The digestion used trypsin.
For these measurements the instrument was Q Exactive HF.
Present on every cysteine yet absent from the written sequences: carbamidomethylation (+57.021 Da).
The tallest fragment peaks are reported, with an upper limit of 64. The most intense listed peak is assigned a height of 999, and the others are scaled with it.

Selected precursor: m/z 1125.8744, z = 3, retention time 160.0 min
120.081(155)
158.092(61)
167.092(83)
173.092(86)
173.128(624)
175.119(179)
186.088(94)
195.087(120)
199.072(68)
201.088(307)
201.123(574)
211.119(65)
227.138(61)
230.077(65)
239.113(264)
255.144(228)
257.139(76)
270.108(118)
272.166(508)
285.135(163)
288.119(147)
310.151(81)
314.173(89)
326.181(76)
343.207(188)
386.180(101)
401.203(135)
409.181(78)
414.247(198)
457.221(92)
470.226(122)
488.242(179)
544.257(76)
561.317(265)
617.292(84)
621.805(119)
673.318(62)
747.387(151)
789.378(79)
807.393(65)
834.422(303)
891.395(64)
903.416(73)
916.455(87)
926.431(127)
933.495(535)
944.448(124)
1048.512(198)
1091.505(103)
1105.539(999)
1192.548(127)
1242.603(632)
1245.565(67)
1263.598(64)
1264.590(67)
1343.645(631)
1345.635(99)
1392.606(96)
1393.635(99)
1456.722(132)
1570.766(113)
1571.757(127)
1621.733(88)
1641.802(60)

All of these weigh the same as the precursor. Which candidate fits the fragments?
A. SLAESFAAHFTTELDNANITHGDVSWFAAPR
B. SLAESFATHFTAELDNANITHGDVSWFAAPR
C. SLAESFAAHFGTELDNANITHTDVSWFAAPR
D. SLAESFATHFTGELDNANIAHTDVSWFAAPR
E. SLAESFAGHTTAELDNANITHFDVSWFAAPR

Candidate B: SLAESFATHFTAELDNANITHGDVSWFAAPR. b and y ions matched: 21 for A, 25 for B, 12 for C, 16 for D and 12 for E.

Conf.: 0.99
Explained peaks:
175.119 y1
343.207 y3
414.247 y4
561.317 y5
747.387 y6
834.422 y7
933.495 y8
1048.512 y9
1105.539 y10
1242.603 y11
621.805 y11(2+)
1343.645 y12
1456.722 y13
1570.766 y14
1641.802 y15
201.123 b2
272.166 b3
401.203 b4
488.242 b5
807.393 b8
944.448 b9
1091.505 b10
1192.548 b11
1263.598 b12
903.416 b17(2+)
158.092 y1-NH3
255.144 y2-NH3
326.181 y3-NH3
916.455 y8-NH3
470.226 b5-H2O
617.292 b6-H2O
789.378 b8-H2O
926.431 b9-H2O
1245.565 b12-H2O
173.128 a2
167.092 int. HG-CO
173.092 int. AT
186.088 int. NA
195.087 int. HG
201.088 int. AE
211.119 int. TH-CO
230.077 int. DN
239.113 int. TH
257.139 int. HF-CO
270.108 int. AES-H2O
285.135 int. HF
288.119 int. AES
310.151 int. ATH
314.173 int. LAE
386.180 int. THF
409.181 int. HGDV
457.221 int. FATH
120.081 immonium F
1571.757 y14 isotope